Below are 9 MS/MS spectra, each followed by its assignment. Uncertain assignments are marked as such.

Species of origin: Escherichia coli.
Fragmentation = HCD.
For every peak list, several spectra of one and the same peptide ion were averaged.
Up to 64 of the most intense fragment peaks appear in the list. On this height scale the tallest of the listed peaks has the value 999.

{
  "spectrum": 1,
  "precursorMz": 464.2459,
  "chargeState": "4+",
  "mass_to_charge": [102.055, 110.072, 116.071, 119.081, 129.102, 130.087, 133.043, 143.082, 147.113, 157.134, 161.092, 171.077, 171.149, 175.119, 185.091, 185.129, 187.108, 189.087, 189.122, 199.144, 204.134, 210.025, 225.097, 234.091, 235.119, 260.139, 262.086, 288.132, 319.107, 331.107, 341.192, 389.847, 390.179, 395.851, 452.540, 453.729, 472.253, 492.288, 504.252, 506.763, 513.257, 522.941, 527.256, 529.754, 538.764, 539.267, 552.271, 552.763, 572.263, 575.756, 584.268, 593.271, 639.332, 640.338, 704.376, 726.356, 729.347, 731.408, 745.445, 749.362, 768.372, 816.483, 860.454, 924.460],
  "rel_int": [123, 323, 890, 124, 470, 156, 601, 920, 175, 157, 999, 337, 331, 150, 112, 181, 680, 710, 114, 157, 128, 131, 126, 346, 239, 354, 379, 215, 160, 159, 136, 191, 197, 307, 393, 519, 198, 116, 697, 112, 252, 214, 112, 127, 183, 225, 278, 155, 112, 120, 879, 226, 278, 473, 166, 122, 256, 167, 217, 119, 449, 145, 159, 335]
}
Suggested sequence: TK[Carboxymethyl]PHVNVGTIGHVDHGK (confidence 90%)
PTMs: carboxymethylation on K2
Calculated monoisotopic mass: 1852.9544 Da
Bonds covered: 5 of 16
Order not fixed by the main ion series: T1-K2, P3-I10, G11-D14
Annotated peaks: [(110.072, "imm H"), (129.102, "y1-H2O+"), (130.087, "y1-NH3+"), (147.113, "y1+"), (187.108, "y2-NH3+"), (204.134, "y2+"), (341.192, "y3+"), (504.252, "b4-H2O+"), (522.941, "y15+++"), (749.362, "y7+")]

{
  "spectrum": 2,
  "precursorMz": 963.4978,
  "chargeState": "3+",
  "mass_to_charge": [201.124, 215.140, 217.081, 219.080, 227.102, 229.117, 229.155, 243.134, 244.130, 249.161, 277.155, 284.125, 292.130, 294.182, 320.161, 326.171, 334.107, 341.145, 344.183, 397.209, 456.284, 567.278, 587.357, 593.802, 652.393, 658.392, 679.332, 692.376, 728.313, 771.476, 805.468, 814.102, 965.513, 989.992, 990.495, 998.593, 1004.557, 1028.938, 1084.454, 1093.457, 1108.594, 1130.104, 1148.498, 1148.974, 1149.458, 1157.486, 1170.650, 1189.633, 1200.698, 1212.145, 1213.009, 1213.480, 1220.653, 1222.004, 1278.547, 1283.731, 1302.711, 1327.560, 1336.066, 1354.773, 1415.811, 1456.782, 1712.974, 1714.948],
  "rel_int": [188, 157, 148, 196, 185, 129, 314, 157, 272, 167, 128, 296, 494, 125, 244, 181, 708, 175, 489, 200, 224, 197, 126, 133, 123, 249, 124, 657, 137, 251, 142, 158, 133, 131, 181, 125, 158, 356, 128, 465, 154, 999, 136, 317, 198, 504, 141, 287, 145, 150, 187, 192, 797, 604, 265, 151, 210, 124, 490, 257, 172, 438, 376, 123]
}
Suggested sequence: LYQPQD[Carboxy]ATTNPSLILNAAQIPEYRK (confidence 90%)
PTMs: carboxylation on D6
Calculated monoisotopic mass: 2887.4716 Da
Bonds covered: 9 of 24
Order not fixed by the main ion series: L1-Y2, Q3-Q5, D6-N10, P11-L13, N16-A17, A18-Q19, P21-K25
Annotated peaks: [(249.161, "a2+"), (277.155, "b2+"), (692.376, "y5+"), (805.468, "y6+"), (1004.557, "y8+"), (1130.104, "y20++"), (1189.633, "y10+"), (1302.711, "y11+"), (1415.811, "y12+"), (1712.974, "y15+")]

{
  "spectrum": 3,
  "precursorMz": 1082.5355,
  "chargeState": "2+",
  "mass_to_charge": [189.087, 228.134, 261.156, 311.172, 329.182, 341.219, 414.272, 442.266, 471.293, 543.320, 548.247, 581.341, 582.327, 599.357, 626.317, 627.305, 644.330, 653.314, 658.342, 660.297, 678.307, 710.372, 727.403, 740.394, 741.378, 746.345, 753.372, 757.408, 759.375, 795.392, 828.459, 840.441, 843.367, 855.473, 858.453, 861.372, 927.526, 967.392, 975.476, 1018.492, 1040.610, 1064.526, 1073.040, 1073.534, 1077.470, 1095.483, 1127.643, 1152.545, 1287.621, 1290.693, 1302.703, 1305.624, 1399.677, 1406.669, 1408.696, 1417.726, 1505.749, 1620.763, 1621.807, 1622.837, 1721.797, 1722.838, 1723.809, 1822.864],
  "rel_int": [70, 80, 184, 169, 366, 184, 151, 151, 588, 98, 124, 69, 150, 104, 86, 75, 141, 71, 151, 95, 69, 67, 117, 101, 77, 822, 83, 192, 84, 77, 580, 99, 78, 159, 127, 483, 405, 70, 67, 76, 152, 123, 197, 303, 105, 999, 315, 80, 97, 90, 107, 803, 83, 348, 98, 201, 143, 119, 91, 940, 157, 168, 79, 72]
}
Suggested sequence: [Methylthio]-MHARSTGSYSLVTQQPLGGK (confidence 99%)
PTMs: methylthio (MMTS) blocking on the N-terminus
Calculated monoisotopic mass: 2163.0565 Da
Bonds covered: 9 of 19
Order not fixed by the main ion series: M1-R4, S5-Y9, P16-L17, G18-K20
Annotated peaks: [(228.134, "int(LGG)"), (261.156, "y3+"), (311.172, "int(VTQ-H2O)"), (329.182, "int(VTQ)"), (442.266, "int(LVTQ)"), (471.293, "y5+"), (582.327, "y6-NH3+"), (599.357, "y6+"), (660.297, "b12-NH3++"), (727.403, "y7+"), (828.459, "y8+"), (927.526, "y9+"), (1040.610, "y10+"), (1073.534, "precursor-H2O++"), (1127.643, "y11+"), (1417.726, "y14-NH3+"), (1622.837, "y16+")]

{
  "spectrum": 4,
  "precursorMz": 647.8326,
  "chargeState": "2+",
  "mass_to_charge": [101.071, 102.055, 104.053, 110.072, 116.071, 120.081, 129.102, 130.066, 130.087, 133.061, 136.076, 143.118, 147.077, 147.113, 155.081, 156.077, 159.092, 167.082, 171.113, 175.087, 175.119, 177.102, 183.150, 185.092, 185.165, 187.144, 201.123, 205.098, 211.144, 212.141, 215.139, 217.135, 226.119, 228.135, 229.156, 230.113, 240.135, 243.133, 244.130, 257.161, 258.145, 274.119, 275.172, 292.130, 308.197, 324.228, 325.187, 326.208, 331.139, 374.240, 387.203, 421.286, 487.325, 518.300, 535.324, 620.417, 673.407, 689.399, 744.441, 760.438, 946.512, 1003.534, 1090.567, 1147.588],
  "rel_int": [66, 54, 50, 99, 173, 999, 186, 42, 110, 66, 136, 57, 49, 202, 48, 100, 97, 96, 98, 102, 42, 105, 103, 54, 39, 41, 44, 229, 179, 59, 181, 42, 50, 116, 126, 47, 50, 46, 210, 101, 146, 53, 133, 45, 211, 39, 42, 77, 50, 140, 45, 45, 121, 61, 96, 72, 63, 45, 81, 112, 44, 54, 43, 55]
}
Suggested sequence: FGSGWAW[Oxidation]LVQK (confidence 50%); else FGSGW[Oxidation]AWLVQK (confidence 45%)
Annotated peaks, taking the likeliest candidate: [(101.071, "imm Q"), (120.081, "imm F"), (129.102, "y1-H2O+"), (130.087, "y1-NH3+"), (147.113, "y1+"), (159.092, "imm W"), (177.102, "a2+"), (205.098, "b2+"), (228.135, "int(VQ)"), (257.161, "y2-H2O+"), (258.145, "y2-NH3+"), (274.119, "b3-H2O+"), (275.172, "y2+"), (292.130, "b3+"), (331.139, "b4-H2O+"), (374.240, "y3+"), (387.203, "int(AW[Oxidation]L)"), (487.325, "y4+"), (689.399, "y5+"), (760.438, "y6+"), (946.512, "y7+"), (1003.534, "y8+"), (1090.567, "y9+"), (1147.588, "y10+")]

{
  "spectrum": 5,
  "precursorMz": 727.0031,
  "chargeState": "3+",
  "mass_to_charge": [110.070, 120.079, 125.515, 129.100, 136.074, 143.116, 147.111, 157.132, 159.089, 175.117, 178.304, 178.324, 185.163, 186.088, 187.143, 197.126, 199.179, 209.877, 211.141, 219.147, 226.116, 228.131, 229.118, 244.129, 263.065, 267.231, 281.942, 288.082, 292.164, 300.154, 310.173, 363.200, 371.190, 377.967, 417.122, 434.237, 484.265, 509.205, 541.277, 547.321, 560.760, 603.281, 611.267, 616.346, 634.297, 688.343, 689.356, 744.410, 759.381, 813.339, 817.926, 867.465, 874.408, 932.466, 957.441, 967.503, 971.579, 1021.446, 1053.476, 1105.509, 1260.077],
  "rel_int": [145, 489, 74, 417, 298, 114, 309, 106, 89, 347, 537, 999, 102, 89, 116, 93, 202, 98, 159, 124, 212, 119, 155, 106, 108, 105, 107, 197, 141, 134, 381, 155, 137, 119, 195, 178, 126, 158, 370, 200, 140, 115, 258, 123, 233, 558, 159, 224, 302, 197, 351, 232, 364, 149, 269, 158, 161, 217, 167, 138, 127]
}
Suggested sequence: KYAALC[Trioxidation]DVFVM[Oxidation]DAFGTAHR (confidence 99%)
PTMs: trioxidation on C6 and oxidation on M11
Calculated monoisotopic mass: 2177.9874 Da
Bonds covered: 14 of 18
Order not fixed by the main ion series: K1-Y2, C6-D7, T16-H18
Annotated peaks: [(110.070, "imm H"), (120.079, "imm F"), (136.074, "imm Y"), (175.117, "y1+"), (292.164, "b2+"), (363.200, "b3+"), (371.190, "y7-H2O++"), (434.237, "b4+"), (484.265, "y4+"), (509.205, "int(FVM[Oxidation]D)"), (541.277, "y5+"), (547.321, "b5+"), (560.760, "y10++"), (634.297, "y11++"), (688.343, "y6+"), (689.356, "y6+ iso1"), (759.381, "y7+"), (813.339, "b7+"), (874.408, "y8+"), (957.441, "y9-CH4SO+"), (1021.446, "y9+")]

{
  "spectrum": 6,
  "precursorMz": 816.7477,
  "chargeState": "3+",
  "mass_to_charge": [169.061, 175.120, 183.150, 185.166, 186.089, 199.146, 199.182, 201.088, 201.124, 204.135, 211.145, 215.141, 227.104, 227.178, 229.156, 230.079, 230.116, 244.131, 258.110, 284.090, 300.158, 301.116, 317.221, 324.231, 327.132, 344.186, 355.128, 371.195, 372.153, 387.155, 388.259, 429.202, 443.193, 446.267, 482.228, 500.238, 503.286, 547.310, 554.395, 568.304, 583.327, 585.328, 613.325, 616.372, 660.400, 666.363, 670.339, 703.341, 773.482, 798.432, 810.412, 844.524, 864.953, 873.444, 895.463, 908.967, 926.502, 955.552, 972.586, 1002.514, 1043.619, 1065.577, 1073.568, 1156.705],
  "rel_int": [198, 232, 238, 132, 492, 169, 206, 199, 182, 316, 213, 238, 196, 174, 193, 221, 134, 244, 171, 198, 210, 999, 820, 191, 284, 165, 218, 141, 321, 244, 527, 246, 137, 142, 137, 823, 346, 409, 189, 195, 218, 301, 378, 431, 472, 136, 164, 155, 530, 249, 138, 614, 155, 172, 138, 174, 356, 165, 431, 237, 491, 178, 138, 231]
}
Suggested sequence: ANDAAGD[Methylthio]GTTTATVLAQAIITEGLK (confidence 99%)
PTMs: methylthio (MMTS) blocking on D7
Calculated monoisotopic mass: 2447.2214 Da
Bonds covered: 13 of 24
Order not fixed by the main ion series: A1-N2, G6-V14, G23-K25
Annotated peaks: [(169.061, "b2-NH3+"), (186.089, "b2+"), (258.110, "int(DAA)"), (284.090, "b3-NH3+"), (300.158, "int(EGL)"), (301.116, "b3+"), (317.221, "y3+"), (344.186, "int(ITE)"), (355.128, "b4-NH3+"), (372.153, "b4+"), (443.193, "b5+"), (446.267, "y4+"), (547.310, "y5+"), (660.400, "y6+"), (773.482, "y7+"), (844.524, "y8+"), (955.552, "y9-NH3+"), (972.586, "y9+"), (1043.619, "y10+"), (1065.577, "y22-H2O++"), (1156.705, "y11+")]

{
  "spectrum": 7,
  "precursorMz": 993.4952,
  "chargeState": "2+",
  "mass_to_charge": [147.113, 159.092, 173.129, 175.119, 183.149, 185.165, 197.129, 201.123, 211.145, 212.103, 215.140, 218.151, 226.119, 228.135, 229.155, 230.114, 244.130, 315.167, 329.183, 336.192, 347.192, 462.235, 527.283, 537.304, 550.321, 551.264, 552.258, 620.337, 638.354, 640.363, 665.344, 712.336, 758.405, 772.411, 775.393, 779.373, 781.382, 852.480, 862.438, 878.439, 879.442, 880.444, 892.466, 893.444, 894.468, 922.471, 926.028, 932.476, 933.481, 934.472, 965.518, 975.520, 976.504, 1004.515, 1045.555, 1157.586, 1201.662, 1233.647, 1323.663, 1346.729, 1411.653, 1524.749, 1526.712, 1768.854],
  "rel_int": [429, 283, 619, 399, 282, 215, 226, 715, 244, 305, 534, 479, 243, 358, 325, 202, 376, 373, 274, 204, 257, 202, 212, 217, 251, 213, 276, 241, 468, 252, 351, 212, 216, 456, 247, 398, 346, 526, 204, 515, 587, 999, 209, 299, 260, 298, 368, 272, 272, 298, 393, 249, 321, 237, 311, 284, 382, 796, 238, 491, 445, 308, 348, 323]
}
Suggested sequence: SLNFLDFEQPIAELEAK + a sodium ion in place of a proton (+21.982 Da) (site open) (confidence 99%)
Annotated peaks: [(147.113, "y1+"), (173.129, "a2+"), (201.123, "b2+"), (218.151, "y2+"), (315.167, "b3+"), (329.183, "y3-H2O+"), (347.192, "y3+"), (462.235, "b4+"), (852.480, "y8-H2O+"), (893.444, "y15++"), (1411.653, "y12+"), (1524.749, "y13+"), (1526.712, "b13+"), (1768.854, "b15+")]

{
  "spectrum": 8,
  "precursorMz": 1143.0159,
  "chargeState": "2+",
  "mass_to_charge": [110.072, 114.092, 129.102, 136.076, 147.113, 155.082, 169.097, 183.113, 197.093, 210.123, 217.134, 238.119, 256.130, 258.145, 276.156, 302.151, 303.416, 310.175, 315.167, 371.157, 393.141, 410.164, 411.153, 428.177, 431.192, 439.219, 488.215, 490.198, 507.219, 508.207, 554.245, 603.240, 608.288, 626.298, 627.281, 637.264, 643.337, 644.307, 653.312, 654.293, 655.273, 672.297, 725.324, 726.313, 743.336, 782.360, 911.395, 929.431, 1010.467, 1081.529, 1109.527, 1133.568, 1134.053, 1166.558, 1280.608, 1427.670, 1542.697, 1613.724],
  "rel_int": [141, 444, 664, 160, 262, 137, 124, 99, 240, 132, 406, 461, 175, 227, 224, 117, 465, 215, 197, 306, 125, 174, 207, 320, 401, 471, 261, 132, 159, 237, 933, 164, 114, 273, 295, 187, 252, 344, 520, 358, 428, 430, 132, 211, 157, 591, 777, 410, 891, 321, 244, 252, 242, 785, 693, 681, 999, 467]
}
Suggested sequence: [Acetyl]-VNDGPFADFNGVVEEVDYEK (confidence 99%)
PTMs: acetylation on the N-terminus
Calculated monoisotopic mass: 2284.0172 Da
Bonds covered: 17 of 19
Order not fixed by the main ion series: V1-N2, P5-F6
Annotated peaks: [(114.092, "a1+"), (129.102, "y1-H2O+"), (136.076, "imm Y"), (147.113, "y1+"), (155.082, "int(GP)"), (238.119, "b2-H2O+"), (256.130, "b2+"), (258.145, "y2-H2O+"), (276.156, "y2+"), (302.151, "int(GPF)"), (371.157, "b3+"), (410.164, "b4-H2O+"), (411.153, "b4-NH3+"), (428.177, "b4+"), (431.192, "int(PFAD)"), (439.219, "y3+"), (507.219, "b5-H2O+"), (508.207, "b5-NH3+"), (554.245, "y4+"), (644.307, "a6+"), (653.312, "y5+"), (654.293, "b6-H2O+"), (655.273, "b6-NH3+"), (672.297, "b6+"), (725.324, "b7-H2O+"), (726.313, "b7-NH3+"), (743.336, "b7+"), (782.360, "y6+"), (911.395, "y7+"), (929.431, "y16++"), (1010.467, "y8+"), (1109.527, "y9+"), (1166.558, "y10+"), (1280.608, "y11+"), (1427.670, "y12+"), (1542.697, "y13+"), (1613.724, "y14+")]

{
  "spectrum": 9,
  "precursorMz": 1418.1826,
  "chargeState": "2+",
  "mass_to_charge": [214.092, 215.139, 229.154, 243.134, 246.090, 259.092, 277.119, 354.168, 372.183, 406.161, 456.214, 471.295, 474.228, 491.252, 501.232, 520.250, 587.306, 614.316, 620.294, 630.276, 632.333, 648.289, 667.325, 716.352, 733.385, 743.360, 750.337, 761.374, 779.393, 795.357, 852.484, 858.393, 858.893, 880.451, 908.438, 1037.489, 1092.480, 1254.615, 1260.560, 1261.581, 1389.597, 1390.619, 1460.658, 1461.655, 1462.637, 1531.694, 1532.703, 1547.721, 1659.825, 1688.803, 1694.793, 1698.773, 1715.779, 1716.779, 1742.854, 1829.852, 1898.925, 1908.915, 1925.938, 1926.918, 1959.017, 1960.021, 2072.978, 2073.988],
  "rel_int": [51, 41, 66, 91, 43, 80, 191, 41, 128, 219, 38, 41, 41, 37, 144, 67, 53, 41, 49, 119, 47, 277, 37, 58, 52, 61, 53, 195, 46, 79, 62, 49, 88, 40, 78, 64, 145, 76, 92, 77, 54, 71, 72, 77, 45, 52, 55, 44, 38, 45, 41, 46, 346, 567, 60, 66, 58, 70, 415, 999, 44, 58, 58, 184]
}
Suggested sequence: EIFEELFPLPSAAECVPGGPSVACSSAK (confidence 60%)
Annotated peaks: [(215.139, "a2+"), (243.134, "b2+"), (501.232, "b4-H2O+"), (620.294, "a5+"), (630.276, "b5-H2O+"), (648.289, "b5+"), (733.385, "a6+"), (743.360, "b6-H2O+"), (761.374, "b6+"), (880.451, "a7+"), (908.438, "b7+")]